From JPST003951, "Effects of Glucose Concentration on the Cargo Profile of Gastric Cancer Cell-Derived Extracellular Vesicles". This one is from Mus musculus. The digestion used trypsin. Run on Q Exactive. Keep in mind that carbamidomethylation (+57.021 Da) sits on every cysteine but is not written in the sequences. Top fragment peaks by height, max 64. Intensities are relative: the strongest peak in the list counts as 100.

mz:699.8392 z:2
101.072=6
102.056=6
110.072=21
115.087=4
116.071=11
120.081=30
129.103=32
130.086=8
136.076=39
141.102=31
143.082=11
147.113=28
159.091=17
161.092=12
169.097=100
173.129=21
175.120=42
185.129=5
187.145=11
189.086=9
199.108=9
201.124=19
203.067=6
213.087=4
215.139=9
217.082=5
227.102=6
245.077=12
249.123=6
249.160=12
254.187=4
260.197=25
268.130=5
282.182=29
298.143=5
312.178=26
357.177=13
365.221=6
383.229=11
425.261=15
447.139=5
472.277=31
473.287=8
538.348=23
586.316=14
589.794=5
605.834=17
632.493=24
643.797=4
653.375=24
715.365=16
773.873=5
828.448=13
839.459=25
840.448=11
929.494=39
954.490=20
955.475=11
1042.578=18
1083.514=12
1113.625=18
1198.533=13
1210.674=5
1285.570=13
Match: ISDEDWDIIHR
Est. probability: 0.99
Molecular formula: C61H91N17O21
Calculated monoisotopic mass: 1397.6575 Da
Precursor mass error: +4.5 ppm
Share of listed intensity explained: 29%
Backbone bonds with an ion: 10 of 10
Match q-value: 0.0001
Species: Mus musculus
Measured neutral mass: 1397.664 Da
Order taken from the database: none
Fragment assignments:
101.072=6 = ?
102.056=6 = E immonium
110.072=21 = H immonium
115.087=4 = ?
116.071=11 = ?
120.081=30 = ?
129.103=32 = ?
130.086=8 = ?
136.076=39 = ?
141.102=31 = ?
143.082=11 = ?
147.113=28 = ?
159.091=17 = W immonium
161.092=12 = ?
169.097=100 = ?
173.129=21 = a2
175.120=42 = y1
185.129=5 = ?
187.145=11 = ?
189.086=9 = ?
199.108=9 = ?
201.124=19 = b2
203.067=6 = ?
213.087=4 = ?
215.139=9 = ?
217.082=5 = ?
227.102=6 = ?
245.077=12 = ?
249.123=6 = ?
249.160=12 = ?
254.187=4 = ?
260.197=25 = ?
268.130=5 = ?
282.182=29 = ?
298.143=5 = b3-H2O
312.178=26 = y2
357.177=13 = ?
365.221=6 = ?
383.229=11 = ?
425.261=15 = y3
447.139=5 = SDED internal
472.277=31 = ?
473.287=8 = ?
538.348=23 = y4
586.316=14 = ?
589.794=5 = ?
605.834=17 = ?
632.493=24 = ?
643.797=4 = ?
653.375=24 = y5
715.365=16 = ?
773.873=5 = ?
828.448=13 = ?
839.459=25 = y6
840.448=11 = ?
929.494=39 = ?
954.490=20 = y7
955.475=11 = ?
1042.578=18 = ?
1083.514=12 = y8
1113.625=18 = ?
1198.533=13 = y9
1210.674=5 = ?
1285.570=13 = y10